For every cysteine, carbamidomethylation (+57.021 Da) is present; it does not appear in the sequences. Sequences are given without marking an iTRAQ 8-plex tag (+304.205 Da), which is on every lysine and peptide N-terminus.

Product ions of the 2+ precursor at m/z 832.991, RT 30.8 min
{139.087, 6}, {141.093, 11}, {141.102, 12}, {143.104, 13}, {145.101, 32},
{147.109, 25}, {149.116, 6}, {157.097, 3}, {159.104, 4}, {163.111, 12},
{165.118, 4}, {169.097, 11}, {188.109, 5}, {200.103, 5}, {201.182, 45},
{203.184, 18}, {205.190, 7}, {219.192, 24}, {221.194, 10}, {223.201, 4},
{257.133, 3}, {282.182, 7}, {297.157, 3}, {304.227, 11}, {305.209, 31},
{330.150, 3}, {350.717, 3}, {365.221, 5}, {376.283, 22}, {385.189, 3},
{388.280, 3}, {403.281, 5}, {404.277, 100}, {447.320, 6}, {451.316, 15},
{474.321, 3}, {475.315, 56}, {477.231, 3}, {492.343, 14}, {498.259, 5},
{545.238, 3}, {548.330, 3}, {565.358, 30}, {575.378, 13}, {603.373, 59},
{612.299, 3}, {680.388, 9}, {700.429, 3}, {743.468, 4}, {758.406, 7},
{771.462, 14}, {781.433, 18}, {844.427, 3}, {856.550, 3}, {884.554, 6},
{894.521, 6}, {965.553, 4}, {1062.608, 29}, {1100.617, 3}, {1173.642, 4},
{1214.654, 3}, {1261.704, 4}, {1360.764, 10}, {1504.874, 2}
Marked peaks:
m/z 451.32: y1
m/z 565.36: y2
m/z 680.39: y3
m/z 781.43: y4
m/z 894.52: y5
m/z 965.55: y6
m/z 1062.61: y7
m/z 1261.70: y9
m/z 404.28: b1
m/z 475.32: b2
m/z 603.37: b3
m/z 700.43: b4
m/z 771.46: b5
m/z 884.55: b6
m/z 1100.62: b8
m/z 1214.65: b9
m/z 548.33: y2-NH3
m/z 1173.64: y8-NH3
m/z 376.28: a1
m/z 447.32: a2
m/z 575.38: a3
m/z 743.47: a5
m/z 856.55: a6
m/z 141.10: PA-CO internal
m/z 169.10: PA internal
m/z 200.10: AQ internal
m/z 282.18: PAI internal
m/z 297.16: AQP internal
m/z 612.30: PAITDN internal
m/z 305.21: tag ion
Possible identities: {"VAQPAITDNK": 0.99}
Mods: only the fixed ones | Molecular formula: C59[13C]14H125N19[15N]2O22 | Explained intensity: 61% | Backbone bonds with an ion: 9 of 9 | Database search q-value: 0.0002 | Order taken from the database: none

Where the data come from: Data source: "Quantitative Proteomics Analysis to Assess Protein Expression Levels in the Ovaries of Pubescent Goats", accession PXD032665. Species sampled: Capra hircus. Ovarian proteins extracted, trypsin digested, iTRAQ labelled and pooled; Easy-nLC 1200 C18 nano-LC (60 min gradient) coupled to Orbitrap Exploris 480, nano-ESI positive, data-dependent acquisition with HCD. Sample conditions: strain: Anhui white goat; material: ovary; itraq mix: prepubertal and pubertal ovaries. The protease used was trypsin.